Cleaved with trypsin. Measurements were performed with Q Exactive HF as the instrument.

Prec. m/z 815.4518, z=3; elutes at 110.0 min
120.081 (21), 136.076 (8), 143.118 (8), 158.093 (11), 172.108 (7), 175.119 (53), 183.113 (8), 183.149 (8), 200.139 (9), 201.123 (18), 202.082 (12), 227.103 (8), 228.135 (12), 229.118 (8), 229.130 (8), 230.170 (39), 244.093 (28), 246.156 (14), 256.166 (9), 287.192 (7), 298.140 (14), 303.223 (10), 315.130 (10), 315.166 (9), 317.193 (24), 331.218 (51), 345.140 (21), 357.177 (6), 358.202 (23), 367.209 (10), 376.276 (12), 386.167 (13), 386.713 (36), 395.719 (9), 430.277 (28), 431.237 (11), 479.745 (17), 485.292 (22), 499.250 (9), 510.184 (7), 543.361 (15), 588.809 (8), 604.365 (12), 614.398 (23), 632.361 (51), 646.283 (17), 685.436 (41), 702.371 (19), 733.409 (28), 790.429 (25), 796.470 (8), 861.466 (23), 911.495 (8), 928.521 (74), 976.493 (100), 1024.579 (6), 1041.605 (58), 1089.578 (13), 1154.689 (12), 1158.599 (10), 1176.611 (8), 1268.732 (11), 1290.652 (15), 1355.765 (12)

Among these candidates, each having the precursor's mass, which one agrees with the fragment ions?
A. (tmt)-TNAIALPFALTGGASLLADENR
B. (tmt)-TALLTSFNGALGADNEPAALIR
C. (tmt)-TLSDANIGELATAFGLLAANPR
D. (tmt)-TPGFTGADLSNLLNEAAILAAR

Candidate D. The b and y ion matches total 2 for A, 3 for B, 3 for C and 22 for D.

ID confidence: 0.99
Annotation: y(1) (175.119); y(2) (246.156); y(3) (317.193); y(4) (430.277); y(5) (543.361); y(6) (614.398); y(7) (685.436); y(9) (928.521); y(10) (1041.605); y(11) (1154.689); y(12) (1268.732); y(13) (1355.765); b(1) (331.218); b(3) (485.292); b(4) (632.361); b(5) (733.409); b(6) (790.429); b(7) (861.466); b(8) (976.493); b(9) (1089.578); b(10) (1176.611); b(11) (1290.652); y(1)-NH3 (158.093); y(2)-NH3 (229.130); y(8)-H2O (796.470); y(9)-NH3 (911.495); y(10)-NH3 (1024.579); b(10)-H2O (1158.599); a(1) (303.223); a(4) (604.365); internal-LS-H2O (183.113); internal-NL-CO (200.139); internal-LS (201.123); internal-SN (202.082); internal-NL (228.135); internal-DL (229.118); internal-NE (244.093); internal-AAI (256.166); internal-NEA (315.130); internal-LSN (315.166); internal-TGAD (345.140); internal-LNE (357.177); internal-NEAA (386.167); F immonium (120.081); tag ion (230.170)